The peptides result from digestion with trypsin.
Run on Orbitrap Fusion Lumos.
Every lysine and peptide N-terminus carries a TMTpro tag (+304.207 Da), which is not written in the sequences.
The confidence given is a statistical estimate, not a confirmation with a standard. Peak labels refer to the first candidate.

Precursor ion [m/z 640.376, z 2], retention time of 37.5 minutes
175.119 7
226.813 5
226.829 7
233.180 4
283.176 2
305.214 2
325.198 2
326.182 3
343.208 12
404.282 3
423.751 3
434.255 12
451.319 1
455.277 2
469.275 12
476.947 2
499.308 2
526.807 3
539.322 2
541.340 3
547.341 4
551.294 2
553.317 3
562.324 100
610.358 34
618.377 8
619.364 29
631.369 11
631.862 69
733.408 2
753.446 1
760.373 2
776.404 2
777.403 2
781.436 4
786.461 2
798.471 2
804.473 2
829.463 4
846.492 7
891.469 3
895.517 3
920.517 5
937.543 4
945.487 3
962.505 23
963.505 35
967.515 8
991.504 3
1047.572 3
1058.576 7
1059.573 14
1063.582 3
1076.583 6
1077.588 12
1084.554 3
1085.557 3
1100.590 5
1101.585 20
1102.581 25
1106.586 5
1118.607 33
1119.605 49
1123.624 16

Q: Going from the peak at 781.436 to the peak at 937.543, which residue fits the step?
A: The spacing of 156.107 matches arginine (R), whose residue mass is 156.101.

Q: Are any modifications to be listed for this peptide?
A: No, there is none to report.

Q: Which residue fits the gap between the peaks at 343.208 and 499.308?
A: The peaks are 156.100 apart, matching arginine (R) with residue mass 156.101.

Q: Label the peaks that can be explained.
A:
- 175.119: y1 +R
- 343.208: y3 +PA
- 499.308: y4 +R
- 733.408: y6 +AY
- 846.492: y7 +I
- 423.751: y7^2
- 434.255: b1 +E
- 547.341: b2 +I
- 618.377: b3 +A
- 781.436: b4 +Y
- 937.543: b5 +R
- 469.275: b5^2
- 553.317: b7^2 +PA
- 325.198: y3-H2O
- 326.182: y3-NH3
- 829.463: y7-NH3
- 920.517: b5-NH3
- 753.446: a4
- 631.369: precursor-H2O^2
- 631.862: precursor-NH3^2
- 305.214: intact tag

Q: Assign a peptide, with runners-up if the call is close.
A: EIAYRPAR [high]

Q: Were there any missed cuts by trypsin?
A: No site was missed.

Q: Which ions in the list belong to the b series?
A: b1, b2, b3, b4, b5 and b7.